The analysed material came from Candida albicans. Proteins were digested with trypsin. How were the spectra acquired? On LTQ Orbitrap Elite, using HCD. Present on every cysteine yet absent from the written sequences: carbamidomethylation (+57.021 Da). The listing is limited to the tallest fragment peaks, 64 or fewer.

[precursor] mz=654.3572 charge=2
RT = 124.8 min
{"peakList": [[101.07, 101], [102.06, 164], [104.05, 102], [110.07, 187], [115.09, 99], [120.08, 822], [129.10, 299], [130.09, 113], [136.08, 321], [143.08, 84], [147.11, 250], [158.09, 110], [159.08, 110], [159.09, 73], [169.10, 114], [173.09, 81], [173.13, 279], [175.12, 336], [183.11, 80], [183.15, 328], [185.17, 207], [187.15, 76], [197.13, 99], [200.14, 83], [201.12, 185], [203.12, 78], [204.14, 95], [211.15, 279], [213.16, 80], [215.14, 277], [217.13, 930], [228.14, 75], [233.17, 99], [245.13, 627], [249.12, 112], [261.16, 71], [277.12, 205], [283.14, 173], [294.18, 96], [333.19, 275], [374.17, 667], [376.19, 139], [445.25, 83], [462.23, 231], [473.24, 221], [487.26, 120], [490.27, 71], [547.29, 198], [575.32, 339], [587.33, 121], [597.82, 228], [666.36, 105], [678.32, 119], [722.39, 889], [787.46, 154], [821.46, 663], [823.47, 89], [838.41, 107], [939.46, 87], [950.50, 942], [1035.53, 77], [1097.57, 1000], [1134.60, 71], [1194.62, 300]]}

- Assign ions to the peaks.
  imm(E) (102.06); imm(F) (120.08); y1-NH3+ (158.09); int. GT (159.08); y1+ (175.12); a2+ (183.15); b2+ (211.15); int. PF-CO (217.13); int. FI-CO (233.17); int. PF (245.13); int. FE-CO (249.12); int. FI (261.16); int. FE (277.12); y3+ (333.19); int. PFE (374.17); int. FEV (376.19); y4+ (462.23); int. PFEV (473.24); b4+ (487.26); y5+ (575.32); y10++ (597.82); y6+ (722.39); y7+ (821.46); y8+ (950.50); y9+ (1097.57); y10+ (1194.62)

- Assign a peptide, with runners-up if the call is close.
  IPFEVFIEGTR
Estimated probability: 99%
Other contenders: -

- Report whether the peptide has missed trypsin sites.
  No missed sites.

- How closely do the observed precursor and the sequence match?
  Calc. m/z 654.3533, error +5.9 ppm.

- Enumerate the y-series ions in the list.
  y1, y3, y4, y5, y6, y7, y8, y9 and y10.